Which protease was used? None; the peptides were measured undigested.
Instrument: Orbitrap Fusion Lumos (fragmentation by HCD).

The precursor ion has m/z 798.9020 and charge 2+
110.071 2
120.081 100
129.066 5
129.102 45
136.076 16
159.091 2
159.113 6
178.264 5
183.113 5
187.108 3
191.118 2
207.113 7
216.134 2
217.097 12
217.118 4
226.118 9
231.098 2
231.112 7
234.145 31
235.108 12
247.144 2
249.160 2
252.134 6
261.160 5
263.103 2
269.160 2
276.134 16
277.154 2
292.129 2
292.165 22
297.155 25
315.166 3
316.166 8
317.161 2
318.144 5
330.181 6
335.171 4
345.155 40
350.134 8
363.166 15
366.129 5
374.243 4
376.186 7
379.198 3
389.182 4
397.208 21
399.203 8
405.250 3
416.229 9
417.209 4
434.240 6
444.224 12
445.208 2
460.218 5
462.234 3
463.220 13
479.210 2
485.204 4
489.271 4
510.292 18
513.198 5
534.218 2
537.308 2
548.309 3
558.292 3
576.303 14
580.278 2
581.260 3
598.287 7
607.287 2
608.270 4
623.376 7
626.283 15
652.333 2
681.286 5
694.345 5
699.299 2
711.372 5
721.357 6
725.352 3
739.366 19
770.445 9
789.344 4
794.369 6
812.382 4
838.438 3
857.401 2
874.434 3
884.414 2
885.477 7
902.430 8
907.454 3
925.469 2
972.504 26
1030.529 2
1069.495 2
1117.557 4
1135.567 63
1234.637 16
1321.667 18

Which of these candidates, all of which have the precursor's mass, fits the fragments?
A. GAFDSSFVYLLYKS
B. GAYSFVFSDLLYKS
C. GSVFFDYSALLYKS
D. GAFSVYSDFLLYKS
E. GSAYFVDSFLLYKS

Candidate D. Compare the matched b and y ions: 7 for A, 7 for B, 4 for C, 14 for D and 6 for E.

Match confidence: 99%
Peak labels:
- 120.081: imm(F)
- 129.066: b2+
- 136.076: imm(Y)
- 159.113: internal-SV-CO
- 187.108: internal-SV
- 207.113: internal-FS-CO
- 216.134: y2-H2O+
- 217.097: internal-FS-H2O
- 217.118: y2-NH3+
- 234.145: y2+
- 235.108: internal-FS
- 249.160: internal-LY-CO
- 261.160: internal-FL
- 263.103: internal-DF
- 276.134: b3+
- 277.154: internal-LY
- 292.165: internal-YK
- 335.171: a4+
- 345.155: b4-H2O+
- 350.134: internal-SDF
- 363.166: b4+
- 366.129: internal-YSD
- 374.243: internal-FLL
- 376.186: internal-DFL
- 379.198: y3-H2O+
- 397.208: y3+
- 405.250: internal-LYK
- 434.240: a5+
- 444.224: b5-H2O+
- 462.234: b5+
- 463.220: internal-SDFL
- 489.271: internal-DFLL
- 510.292: y4+
- 513.198: internal-YSDF
- 537.308: internal-FLLY
- 607.287: b6-H2O+
- 623.376: y5+
- 652.333: y11-H2O++
- 770.445: y6+
- 885.477: y7+
- 972.504: y8+
- 1069.495: b10-H2O+
- 1117.557: y9-H2O+
- 1135.567: y9+
- 1234.637: y10+
- 1321.667: y11+